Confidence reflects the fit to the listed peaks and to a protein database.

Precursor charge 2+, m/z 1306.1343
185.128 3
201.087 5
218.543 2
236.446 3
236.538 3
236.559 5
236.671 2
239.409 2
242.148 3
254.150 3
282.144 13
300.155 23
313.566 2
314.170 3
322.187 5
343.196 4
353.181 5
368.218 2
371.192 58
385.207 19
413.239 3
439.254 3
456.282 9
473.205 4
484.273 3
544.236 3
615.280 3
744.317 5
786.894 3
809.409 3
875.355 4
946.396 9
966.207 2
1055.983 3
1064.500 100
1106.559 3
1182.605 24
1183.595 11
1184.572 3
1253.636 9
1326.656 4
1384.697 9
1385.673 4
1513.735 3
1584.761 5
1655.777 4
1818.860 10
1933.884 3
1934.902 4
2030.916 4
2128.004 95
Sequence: EAVAIPPDYAAEMAPYLAMVGEFR 99%
Modifications: none
Monoisotopic mass: 2610.2498 Da
Precursor error: +1.6 ppm
Backbone bonds with an ion: 15 of 23
Measured neutral mass: 2610.254 Da
Order not fixed by the main ion series: E1-A2, P15-L17, A18-E22, F23-R24
Peak labels:
y19(2+) 1064.500
y19 2128.004
b4 371.192
y10 1182.605
b3 300.155
b3-H2O 282.144
y16 1818.860
y11 1253.636
a5 456.282
y12 1384.697
y14 1584.761
b2 201.087
y2 322.187
b4-H2O 353.181
a4 343.196
y15 1655.777
y18 2030.916
PPDY internal 473.205
y17 isotope 1934.902
y7 809.409
y19-NH3(2+) 1055.983
y13 1513.735
PPDYAA internal 615.280
b5 484.273
AVA internal 242.148
y17 1933.884
AI internal 185.128

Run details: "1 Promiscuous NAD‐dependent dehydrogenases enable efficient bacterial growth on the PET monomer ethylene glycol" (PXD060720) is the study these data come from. The sample analysed here came from Paracoccus denitrificans SD1. The digestion used trypsin. Instrument and fragmentation method: Orbitrap Exploris 480, HCD.